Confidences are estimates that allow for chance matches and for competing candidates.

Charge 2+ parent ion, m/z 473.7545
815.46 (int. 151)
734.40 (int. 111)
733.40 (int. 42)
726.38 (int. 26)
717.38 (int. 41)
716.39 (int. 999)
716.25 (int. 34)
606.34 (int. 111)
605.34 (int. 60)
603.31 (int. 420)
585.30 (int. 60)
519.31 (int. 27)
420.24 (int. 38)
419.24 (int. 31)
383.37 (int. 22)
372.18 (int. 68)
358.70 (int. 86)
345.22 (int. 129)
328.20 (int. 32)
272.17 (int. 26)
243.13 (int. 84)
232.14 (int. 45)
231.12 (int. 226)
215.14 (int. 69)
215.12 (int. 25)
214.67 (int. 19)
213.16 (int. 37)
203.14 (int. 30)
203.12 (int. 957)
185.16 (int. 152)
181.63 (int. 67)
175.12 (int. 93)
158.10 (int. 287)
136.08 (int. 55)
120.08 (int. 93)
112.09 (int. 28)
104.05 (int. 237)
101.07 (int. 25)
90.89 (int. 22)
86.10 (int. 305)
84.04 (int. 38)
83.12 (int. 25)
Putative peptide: MVIEELGR
Est. probability: 99%
Modifications: none
Elemental formula: C40H71N11O13S
Matched intensity: 78%
Cleavages seen: 6 of 7
Precursor neutral mass: 945.494 Da
Cleavage: one end was not made by the enzyme
Order taken from the database: none
Annotation: y1 = 175.12, y2 = 232.14, y3 = 345.22, y5 = 603.31, y6 = 716.39, y6 2+ = 358.70, y7 = 815.46, b2 = 231.12, y2-NH3 = 215.12, y3-NH3 = 328.20, y5-H2O = 585.30, a2 = 203.12, int VI-CO = 185.16, int VI = 213.16, int IE-CO = 215.14, int IE = 243.13, int IEE = 372.18, imm(E-H2O) = 84.04, imm(L/I) = 86.10, imm(M) = 104.05, imm(R-NH3) = 112.09

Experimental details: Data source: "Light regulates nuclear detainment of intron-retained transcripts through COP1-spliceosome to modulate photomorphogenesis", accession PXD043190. Origin (species): Arabidopsis thaliana. Conditions of this sample: genotype: DCS1 overexpression (YFP tag); treatment: immunoprecipitation bait DCS1 (YFP tag). The proteins underwent trypsin digestion. Data were collected with HCD fragmentation on Orbitrap Fusion.